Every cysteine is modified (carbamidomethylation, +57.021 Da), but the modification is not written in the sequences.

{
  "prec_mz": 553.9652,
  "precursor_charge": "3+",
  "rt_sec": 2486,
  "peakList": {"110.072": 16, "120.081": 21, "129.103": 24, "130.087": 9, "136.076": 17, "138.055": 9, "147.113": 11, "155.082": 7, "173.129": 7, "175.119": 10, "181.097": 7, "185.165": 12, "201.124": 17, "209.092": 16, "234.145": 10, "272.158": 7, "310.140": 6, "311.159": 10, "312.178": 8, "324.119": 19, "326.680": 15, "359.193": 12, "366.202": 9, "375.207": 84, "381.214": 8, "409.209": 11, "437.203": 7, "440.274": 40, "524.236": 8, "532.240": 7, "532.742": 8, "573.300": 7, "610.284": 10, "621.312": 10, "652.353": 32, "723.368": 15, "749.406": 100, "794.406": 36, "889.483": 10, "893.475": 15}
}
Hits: {"QPDLSSIAVPPDHRK": 0.90}
Modifications: none; Formula: C72H118N22O23; Matched intensity: 77%; Bond coverage: 4 of 14; Taxon: Homo sapiens; Neutral mass: 1658.874 Da; Stretches of unproven order: Q1-V9, P11-D12, H13-R14
Fragment ions: 147.11 y1+ | 440.27 y3+ | 652.35 y5+ | 326.68 y5++ | 749.41 y6+ | 375.21 y6++ | 129.10 y1-H2O+ | 130.09 y1-NH3+ | 366.20 y6-H2O++ | 209.09 b2-NH3+ | 324.12 b3-NH3+ | 437.20 b4-NH3+ | 524.24 b5-NH3+ | 610.28 b6-H2O+ | 723.37 b7-H2O+ | 794.41 b8-H2O+ | 893.48 b9-H2O+ | 173.13 int. LS-CO | 201.12 int. LS | 272.16 int. SIA | 310.14 int. PPD | 359.19 int. SSIA | 409.21 int. VPPD | 110.07 immonium H

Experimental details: In terms of species, the sample is from Homo sapiens. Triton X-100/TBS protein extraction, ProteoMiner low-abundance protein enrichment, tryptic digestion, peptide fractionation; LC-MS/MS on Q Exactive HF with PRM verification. Conditions of this sample: material: bladder tissue; method: LC-MS/MS, Q Exactive HF. Proteins were cut into peptides with trypsin. Fragmentation was done with HCD.